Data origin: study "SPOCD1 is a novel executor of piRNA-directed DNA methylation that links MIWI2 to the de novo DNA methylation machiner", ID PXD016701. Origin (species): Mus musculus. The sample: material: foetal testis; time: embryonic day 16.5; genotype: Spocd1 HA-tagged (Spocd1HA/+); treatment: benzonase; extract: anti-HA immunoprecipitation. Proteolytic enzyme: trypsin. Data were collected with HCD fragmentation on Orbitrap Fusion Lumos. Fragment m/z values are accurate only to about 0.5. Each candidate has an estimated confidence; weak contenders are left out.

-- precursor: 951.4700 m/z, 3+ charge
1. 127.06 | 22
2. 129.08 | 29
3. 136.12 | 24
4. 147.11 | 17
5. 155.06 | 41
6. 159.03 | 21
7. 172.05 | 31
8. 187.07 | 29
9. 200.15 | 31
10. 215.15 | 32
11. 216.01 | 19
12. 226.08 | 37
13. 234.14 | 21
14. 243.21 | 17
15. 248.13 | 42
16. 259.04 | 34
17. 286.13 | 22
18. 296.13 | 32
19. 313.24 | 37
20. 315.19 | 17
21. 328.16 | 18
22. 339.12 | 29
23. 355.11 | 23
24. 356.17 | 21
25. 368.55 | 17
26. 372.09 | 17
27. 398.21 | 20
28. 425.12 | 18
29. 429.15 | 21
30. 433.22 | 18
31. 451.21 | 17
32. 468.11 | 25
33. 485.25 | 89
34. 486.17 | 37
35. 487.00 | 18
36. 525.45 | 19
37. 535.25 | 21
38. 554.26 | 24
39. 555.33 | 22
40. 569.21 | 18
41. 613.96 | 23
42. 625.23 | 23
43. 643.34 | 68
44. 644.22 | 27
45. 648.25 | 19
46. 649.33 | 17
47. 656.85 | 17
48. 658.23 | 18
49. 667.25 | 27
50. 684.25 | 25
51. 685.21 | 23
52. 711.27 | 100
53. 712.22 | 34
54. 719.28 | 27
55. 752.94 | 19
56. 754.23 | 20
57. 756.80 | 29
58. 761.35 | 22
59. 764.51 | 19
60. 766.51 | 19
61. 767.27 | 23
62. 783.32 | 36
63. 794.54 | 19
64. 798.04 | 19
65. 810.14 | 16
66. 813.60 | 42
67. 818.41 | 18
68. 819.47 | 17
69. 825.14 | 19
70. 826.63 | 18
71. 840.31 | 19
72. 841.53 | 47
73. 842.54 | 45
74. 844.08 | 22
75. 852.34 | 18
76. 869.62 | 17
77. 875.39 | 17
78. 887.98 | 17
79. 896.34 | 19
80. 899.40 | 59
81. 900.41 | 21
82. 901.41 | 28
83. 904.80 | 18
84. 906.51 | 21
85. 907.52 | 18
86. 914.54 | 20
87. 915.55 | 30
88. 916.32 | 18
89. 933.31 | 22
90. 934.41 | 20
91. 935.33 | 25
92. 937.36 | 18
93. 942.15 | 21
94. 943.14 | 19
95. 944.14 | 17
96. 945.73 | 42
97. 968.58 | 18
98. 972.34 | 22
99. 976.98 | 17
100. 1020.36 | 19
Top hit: QAIEELEGTAEPKEEEAVGMPEPLQK (prob. 0.90)
PTMs: none
Error: +3.0 ppm
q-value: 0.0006
Species: Mus musculus
Measured neutral mass: 2851.388 Da
Order not fixed by the main ion series: Q1-A2, E4-E7, G8-E11, P12-V18, G19-M20, P21-E22, P23-Q25
Ions assigned:
147.11	y1
172.05	a2
200.15	b2
313.24	b3
485.25	y4
486.17	y4 iso1
711.27	y6
712.22	y6 iso1
813.60	b7
841.53	y15^2+
899.40	y8
900.41	y8 iso1
945.73	prec-H2O^3+